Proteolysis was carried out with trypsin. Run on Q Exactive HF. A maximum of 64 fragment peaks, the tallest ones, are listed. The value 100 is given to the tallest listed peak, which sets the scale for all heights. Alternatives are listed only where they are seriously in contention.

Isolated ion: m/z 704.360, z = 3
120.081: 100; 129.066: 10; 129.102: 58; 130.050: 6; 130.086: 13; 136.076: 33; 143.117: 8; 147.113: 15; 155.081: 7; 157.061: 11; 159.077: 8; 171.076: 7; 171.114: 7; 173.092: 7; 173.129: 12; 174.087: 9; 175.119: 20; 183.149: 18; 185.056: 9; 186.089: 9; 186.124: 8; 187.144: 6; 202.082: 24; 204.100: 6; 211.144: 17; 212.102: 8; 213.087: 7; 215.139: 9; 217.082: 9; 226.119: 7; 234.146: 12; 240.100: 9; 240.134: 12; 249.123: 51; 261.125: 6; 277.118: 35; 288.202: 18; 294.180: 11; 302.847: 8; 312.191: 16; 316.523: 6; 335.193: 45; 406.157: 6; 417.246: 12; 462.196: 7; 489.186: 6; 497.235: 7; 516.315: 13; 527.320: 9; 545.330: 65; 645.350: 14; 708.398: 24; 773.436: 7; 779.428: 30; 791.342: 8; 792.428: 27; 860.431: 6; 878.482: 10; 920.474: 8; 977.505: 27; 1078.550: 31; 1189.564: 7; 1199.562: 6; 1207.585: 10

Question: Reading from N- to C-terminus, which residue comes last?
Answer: Lysine (K)

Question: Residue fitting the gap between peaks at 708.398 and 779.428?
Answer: Subtraction gives 71.030, which matches the residue mass of alanine (A) (71.037).

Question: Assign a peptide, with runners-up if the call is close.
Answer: {"FEEQKEQLSNVAYPITSK": 0.99}

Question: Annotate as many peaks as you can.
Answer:
ion	m/z
immonium F	120.081
y5	545.330
y1-H2O	129.102
a2	249.123
y3	335.193
b2	277.118
immonium Y	136.076
y7	779.428
y6	708.398
int SN	202.082
int PI-CO	183.149
int PI	211.144
int PIT	312.191
y1	147.113
y1-NH3	130.086
y2	234.146
int PIT-H2O	294.180
y8	878.482
int IT	215.139
int SN-CO	174.087
y5-H2O	527.320
b6	791.342
int VA-CO	143.117
int VA	171.114
int IT-CO	187.144
int YP	261.125
b3	406.157

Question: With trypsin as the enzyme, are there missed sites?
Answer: Cleavage was missed after K5, for a total of 1.

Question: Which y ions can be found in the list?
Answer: y1, y2, y3, y5, y6, y7 and y8.